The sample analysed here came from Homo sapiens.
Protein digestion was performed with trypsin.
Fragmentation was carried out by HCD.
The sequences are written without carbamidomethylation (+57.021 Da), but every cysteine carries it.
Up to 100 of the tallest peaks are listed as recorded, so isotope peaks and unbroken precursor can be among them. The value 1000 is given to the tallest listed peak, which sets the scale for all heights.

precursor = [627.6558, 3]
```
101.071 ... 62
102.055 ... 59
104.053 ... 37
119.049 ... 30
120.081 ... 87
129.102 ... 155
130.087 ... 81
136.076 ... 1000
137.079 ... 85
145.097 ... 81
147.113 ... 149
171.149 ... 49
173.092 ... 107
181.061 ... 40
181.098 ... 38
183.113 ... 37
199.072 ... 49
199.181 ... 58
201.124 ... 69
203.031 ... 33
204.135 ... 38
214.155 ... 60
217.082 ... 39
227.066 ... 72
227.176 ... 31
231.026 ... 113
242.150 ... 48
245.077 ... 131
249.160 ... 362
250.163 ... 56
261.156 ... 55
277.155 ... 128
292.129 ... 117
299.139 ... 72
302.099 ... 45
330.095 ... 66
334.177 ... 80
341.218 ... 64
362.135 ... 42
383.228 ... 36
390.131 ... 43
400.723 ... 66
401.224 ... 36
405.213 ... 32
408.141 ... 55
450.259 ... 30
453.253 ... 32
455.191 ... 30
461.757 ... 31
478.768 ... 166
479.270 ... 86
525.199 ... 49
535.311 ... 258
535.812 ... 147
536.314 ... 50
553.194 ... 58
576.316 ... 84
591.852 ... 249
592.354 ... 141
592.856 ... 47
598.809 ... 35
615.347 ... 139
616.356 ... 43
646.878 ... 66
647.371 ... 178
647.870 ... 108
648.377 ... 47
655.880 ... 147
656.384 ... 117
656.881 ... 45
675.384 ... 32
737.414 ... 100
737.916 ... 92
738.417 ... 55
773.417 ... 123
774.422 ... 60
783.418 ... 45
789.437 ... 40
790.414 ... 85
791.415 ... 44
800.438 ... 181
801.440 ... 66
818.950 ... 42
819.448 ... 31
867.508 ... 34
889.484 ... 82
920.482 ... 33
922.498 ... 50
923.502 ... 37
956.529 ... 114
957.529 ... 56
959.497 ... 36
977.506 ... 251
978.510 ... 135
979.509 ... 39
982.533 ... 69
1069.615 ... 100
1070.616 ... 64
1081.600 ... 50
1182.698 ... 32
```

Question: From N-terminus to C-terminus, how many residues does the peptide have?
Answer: 16 residues in total.

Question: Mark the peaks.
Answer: 147.11 = y1 +K, 800.44 = y7, 400.72 = y7(2+), 450.26 = y8(2+) +V, 956.53 = y9 +G, 478.77 = y9(2+), 1069.62 = y10 +L, 535.31 = y10(2+), 1182.70 = y11 +I, 591.85 = y11(2+), 655.88 = y12(2+) +Q, 737.41 = y13(2+) +Y, 818.95 = y14(2+) +Y, 245.08 = b2 +ED, 408.14 = b3 +Y, 129.10 = y1-H2O, 130.09 = y1-NH3, 173.09 = y3-NH3(2+), 783.42 = y7-NH3, 646.88 = y12-H2O(2+), 647.37 = y12-NH3(2+), 227.07 = b2-H2O, 390.13 = b3-H2O, 553.19 = b4-H2O, 102.06 = a1, 217.08 = a2, 199.18 = internal IL-CO, 214.16 = internal QI-CO, 227.18 = internal IL, 242.15 = internal QI, 292.13 = internal YQ, 405.21 = internal YQI, 455.19 = internal YYQ, 101.07 = imm. Q, 136.08 = imm. Y, 137.08 = imm. Y M+1, 401.22 = y7(2+) M+1, 479.27 = y9(2+) M+1, 535.81 = y10(2+) M+1, 536.31 = y10(2+) M+2, 592.35 = y11(2+) M+1, 592.86 = y11(2+) M+2, 647.87 = y12-NH3(2+) M+1, 648.38 = y12-NH3(2+) M+2, 656.38 = y12(2+) M+1, 656.88 = y12(2+) M+2, 737.92 = y13(2+) M+1, 738.42 = y13(2+) M+2, 801.44 = y7 M+1, 819.45 = y14(2+) M+1, 957.53 = y9 M+1, 1070.62 = y10 M+1

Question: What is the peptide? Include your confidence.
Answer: EDYYQILGVPRNASQK
Confidence: 99%

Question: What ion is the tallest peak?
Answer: m/z: 136.076 | Ion: imm. Y | Description: the immonium ion of tyrosine

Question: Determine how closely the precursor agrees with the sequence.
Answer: From the calculated m/z, 627.6549, an error of +1.5 ppm follows.

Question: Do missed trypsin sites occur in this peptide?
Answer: Missed sites: 1, after R11.

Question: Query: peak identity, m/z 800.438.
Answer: The annotation at m/z 800.438 is y7, which stands for the last 7 residues (PRNASQK), charge 1+.